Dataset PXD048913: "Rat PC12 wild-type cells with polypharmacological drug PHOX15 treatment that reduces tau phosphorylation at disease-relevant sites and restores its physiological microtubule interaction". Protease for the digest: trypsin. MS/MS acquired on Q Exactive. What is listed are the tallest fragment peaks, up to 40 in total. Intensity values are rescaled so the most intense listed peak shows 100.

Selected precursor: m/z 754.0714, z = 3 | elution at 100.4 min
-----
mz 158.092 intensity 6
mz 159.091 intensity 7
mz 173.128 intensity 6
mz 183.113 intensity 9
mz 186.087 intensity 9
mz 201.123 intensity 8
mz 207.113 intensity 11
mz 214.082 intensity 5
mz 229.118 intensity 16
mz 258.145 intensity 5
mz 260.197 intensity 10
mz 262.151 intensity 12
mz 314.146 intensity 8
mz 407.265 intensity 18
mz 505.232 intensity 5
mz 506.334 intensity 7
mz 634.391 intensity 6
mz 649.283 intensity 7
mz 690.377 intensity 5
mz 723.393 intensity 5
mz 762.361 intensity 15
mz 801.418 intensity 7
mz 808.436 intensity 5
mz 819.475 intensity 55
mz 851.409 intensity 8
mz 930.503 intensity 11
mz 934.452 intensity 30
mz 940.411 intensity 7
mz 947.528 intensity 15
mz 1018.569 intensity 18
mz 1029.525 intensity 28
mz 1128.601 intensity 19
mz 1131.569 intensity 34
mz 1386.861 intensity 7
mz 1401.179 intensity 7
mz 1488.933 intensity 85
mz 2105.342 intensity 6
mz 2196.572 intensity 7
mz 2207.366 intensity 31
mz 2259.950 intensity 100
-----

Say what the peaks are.
260.20: y2, 407.27: y3, 506.33: y4, 634.39: y5, 819.48: y7, 947.53: y8, 1018.57: y9, 229.12: b2, 505.23: b4, 762.36: b6, 1029.53: b9, 1128.60: b10, 930.50: y8-NH3, 201.12: a2, 314.15: internal NAQ

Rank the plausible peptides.
* IDFEKEPLGVNAQGQQVFLK (very high, 99%)

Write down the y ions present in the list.
y2, y3, y4, y5, y7, y8 and y9.

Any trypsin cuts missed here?
Cleavage did not occur after K5; the total is 1.

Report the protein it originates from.
Cytoplasmic aconitate hydratase (Aco1, Q63270), residues 568 to 587.

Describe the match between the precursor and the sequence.
The deviation from the calculated m/z of 754.0706 is +1.1 ppm.